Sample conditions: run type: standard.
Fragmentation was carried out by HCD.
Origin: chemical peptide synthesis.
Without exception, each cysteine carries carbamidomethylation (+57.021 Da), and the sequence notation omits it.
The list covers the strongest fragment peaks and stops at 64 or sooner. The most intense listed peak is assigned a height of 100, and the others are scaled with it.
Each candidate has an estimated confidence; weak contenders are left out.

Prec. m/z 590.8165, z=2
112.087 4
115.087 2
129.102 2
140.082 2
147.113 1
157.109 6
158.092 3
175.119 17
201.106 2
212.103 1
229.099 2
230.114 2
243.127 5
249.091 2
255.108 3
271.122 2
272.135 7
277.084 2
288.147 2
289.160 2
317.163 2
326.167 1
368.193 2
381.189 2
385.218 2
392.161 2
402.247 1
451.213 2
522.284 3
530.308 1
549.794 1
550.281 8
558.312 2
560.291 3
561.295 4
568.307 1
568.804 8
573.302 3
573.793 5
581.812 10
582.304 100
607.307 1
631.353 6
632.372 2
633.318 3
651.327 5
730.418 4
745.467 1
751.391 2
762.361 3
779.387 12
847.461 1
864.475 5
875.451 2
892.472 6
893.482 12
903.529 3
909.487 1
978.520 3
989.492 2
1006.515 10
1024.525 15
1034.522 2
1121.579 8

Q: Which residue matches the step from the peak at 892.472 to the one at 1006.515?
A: The spacing of 114.043 matches asparagine (N), whose residue mass is 114.043.

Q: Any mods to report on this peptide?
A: No, none to report.

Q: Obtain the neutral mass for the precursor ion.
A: The value is 1179.618 Da, the product of (m/z − 1.00728) and 2.

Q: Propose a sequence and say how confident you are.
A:
#1 RMYVTQLNR (almost certain, 99%)

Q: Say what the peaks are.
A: 112.087 (imm. R-NH3), 157.109 (y1-H2O), 158.092 (y1-NH3), 175.119 (y1), 212.103 (internal TQ-H2O), 230.114 (internal TQ), 271.122 (b2-NH3), 272.135 (y2-NH3), 288.147 (b2), 289.160 (y2), 317.163 (b5-H2O++), 326.167 (b5++), 381.189 (b6-H2O++), 385.218 (y3-NH3), 402.247 (y3), 451.213 (b3), 522.284 (a4), 530.308 (y4), 550.281 (b4), 581.812 (prec-H2O++), 582.304 (prec-NH3++), 631.353 (y5), 633.318 (b5-H2O), 651.327 (b5), 730.418 (y6), 751.391 (a6), 762.361 (b6-NH3), 779.387 (b6), 864.475 (a7), 875.451 (b7-NH3), 892.472 (b7), 893.482 (y7), 978.520 (a8), 989.492 (b8-NH3), 1006.515 (b8), 1024.525 (y8)

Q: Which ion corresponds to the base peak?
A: The ion at m/z 582.304 is prec-NH3++, corresponding to the whole peptide after loss of ammonia.

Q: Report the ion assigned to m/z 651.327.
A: m/z 651.327: b5, the first 5 residues (RMYVT), charge 1+.

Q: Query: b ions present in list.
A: b2, b3, b4, b5, b6, b7 and b8.

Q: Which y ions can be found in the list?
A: y1, y2, y3, y4, y5, y6, y7 and y8.